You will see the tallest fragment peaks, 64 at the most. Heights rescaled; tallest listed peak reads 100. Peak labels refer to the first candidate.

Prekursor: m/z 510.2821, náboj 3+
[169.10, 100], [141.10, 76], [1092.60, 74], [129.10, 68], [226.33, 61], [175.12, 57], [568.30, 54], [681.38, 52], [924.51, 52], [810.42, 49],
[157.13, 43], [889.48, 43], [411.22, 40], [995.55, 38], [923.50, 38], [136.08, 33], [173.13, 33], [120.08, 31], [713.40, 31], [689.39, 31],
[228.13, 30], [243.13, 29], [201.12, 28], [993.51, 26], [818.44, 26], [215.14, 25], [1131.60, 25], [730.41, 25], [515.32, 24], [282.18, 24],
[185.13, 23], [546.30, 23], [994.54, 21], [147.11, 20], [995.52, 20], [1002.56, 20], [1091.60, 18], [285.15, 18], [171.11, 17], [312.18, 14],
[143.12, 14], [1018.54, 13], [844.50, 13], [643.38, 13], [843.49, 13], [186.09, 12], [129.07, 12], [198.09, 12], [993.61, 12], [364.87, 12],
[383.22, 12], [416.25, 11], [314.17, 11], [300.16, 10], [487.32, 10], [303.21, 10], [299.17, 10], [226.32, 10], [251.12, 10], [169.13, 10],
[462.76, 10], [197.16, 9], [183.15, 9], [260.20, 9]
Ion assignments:
  175.12 y1+
  303.21 y2+
  689.39 y6+
  818.44 y7+
  889.48 y8+
  1002.56 y9+
  1131.60 y10+
  228.13 b2+
  299.17 b3+
Interpretation: INAVELAEGSLEKR (confidence 90%)
Monoisotopic mass: 1527.8257 Da | Precursor mass error: -0.8 ppm | Share of listed intensity explained: 15% | Bond coverage: 9 of 13 | Species: Rattus norvegicus | Residues whose order the peaks leave open: I1-N2, G9-E12
Likely interfering peptide: KISSVQSIVPALEIANAHR, 4+, precursor 509.04. Ions: y2+ 312.18, b4+ 416.25, b5+ 515.32, y5+ 568.30, b6+ 643.38, y6+ 681.38, b7+ 730.41, y7+ 810.42, b8+ 843.49, y8+ 923.50, y9+ 994.54, y10+ 1091.60

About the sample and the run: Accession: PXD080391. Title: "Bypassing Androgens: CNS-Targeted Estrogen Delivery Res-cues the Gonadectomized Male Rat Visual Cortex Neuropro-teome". Species of origin: Rattus norvegicus. Recorded for this sample: strain: Brown Norway; material: visual cortex; treatment: orchiectomy. The digestion used trypsin. The data come from Orbitrap Exploris 480.